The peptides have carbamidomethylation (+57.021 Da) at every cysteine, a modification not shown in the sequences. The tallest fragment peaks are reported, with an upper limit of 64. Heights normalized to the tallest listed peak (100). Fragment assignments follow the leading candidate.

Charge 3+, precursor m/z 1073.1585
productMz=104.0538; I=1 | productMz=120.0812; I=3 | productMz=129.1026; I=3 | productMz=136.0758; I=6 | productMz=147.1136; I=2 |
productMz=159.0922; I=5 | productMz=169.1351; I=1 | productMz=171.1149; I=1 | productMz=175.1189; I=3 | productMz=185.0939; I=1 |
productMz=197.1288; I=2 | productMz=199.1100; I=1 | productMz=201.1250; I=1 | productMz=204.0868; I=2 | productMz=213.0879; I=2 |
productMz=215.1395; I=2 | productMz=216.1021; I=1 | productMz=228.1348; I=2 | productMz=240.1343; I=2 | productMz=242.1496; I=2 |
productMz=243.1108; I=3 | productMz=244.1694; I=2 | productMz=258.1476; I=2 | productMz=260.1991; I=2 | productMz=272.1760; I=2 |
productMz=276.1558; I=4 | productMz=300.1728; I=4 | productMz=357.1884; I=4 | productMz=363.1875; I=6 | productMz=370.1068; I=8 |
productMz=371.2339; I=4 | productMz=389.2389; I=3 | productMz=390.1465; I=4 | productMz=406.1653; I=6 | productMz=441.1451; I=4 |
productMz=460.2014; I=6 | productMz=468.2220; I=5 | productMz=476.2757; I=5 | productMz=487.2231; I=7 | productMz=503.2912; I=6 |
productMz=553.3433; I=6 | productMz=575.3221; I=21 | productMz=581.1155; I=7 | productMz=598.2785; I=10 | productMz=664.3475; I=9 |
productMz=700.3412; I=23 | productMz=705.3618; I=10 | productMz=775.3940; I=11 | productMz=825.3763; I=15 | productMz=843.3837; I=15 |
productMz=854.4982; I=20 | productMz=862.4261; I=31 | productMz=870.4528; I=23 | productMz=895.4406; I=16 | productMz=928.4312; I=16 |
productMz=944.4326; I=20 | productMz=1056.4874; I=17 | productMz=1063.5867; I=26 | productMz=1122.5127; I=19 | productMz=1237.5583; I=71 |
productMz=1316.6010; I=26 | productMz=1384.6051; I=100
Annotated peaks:
ion	m/z
imm M	104.0538
imm F	120.0812
y1-H2O	129.1026
imm Y	136.0758
y1	147.1136
imm W	159.0922
a2	171.1149
b2	199.1100
int IQ	242.1496
int NQ	243.1108
y2-H2O	258.1476
int WL-CO	272.1760
y2	276.1558
int WL	300.1728
y3-H2O	371.2339
y3	389.2389
y4	575.3221
y6	775.3940
y7	862.4261
b8	944.4326
y9	1122.5127
y10	1237.5583
y11	1384.6051
Plausible peptides:
#1 TPMKEDEIQWGLYNQFDEMSAEWLEK	90%
Formula: C144H209N33O47S2
Theoretical neutral mass: 3216.4420 Da
Precursor error: +3.6 ppm
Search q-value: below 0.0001
Protein: NAD/NADP octopine/nopaline dehydrogenase, alpha-helical domain-containing protein (BN1205_083830, V4ZJ48)

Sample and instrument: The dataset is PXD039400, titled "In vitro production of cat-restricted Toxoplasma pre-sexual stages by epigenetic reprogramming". The study's record names Homo sapiens and Toxoplasma gondii RH. Recorded for this sample: strain: RH AP2XII-1 mAID / AP2XI-2 mAID; material: infected human foreskin fibroblast cells; genotype: AP2XII-1 and AP2XI-2 conditional double knockdown (auxin-inducible degron); treatment: indole-3-acetic acid (AP2 depletion); time: 48 h; medium: DMEM with 10% fetal bovine serum. The protease here was trypsin. Instrument for these spectra: Q Exactive HF.